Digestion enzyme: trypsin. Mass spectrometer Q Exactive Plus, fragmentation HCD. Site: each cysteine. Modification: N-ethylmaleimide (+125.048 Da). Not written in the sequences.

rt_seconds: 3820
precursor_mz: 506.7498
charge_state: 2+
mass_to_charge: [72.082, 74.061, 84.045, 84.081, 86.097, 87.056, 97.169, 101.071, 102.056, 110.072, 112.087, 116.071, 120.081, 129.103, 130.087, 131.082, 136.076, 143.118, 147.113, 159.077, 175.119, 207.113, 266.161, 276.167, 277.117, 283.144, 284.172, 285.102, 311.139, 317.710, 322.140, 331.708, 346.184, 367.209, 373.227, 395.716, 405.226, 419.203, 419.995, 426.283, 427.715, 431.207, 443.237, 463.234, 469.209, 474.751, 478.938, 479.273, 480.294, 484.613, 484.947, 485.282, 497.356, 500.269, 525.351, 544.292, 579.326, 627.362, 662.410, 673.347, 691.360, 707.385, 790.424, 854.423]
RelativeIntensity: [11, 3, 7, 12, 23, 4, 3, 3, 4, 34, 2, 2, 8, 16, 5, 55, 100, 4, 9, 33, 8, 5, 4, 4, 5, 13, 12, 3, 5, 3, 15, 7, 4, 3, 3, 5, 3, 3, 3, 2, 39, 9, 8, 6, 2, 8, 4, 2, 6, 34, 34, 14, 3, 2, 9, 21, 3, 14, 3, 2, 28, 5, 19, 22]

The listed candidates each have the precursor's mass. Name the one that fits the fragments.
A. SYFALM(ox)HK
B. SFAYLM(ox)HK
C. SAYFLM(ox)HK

Answer: C

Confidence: 99%
Peaks accounted for:
ion	m/z
imm K-NH3	84.081
imm L/I	86.097
imm H	110.072
imm F	120.081
y1-H2O	129.103
y1-NH3	130.087
a2	131.082
imm Y	136.076
y1	147.113
b2	159.077
y2-H2O	266.161
internal YF-CO	283.144
y2	284.172
internal M(ox)H	285.102
internal YF	311.139
b3	322.140
y5++	346.184
y3-CH4SO	367.209
y6-CH4SO++	395.716
y6-NH3++	419.203
y6++	427.715
y3	431.207
y7++	463.234
b4	469.209
p-CH4SO++	474.751
y4-CH4SO	480.294
y4	544.292
y5-CH4SO	627.362
y5	691.360
y6-CH4SO	790.424
y6	854.423
Probable co-eluting peptide: RVGIVHM(ox)QQLYR, 3+, precursor 505.95. Ions: y1 175.119, b4 426.283, b5 525.351, y4 579.326, b6 662.410, y5 707.385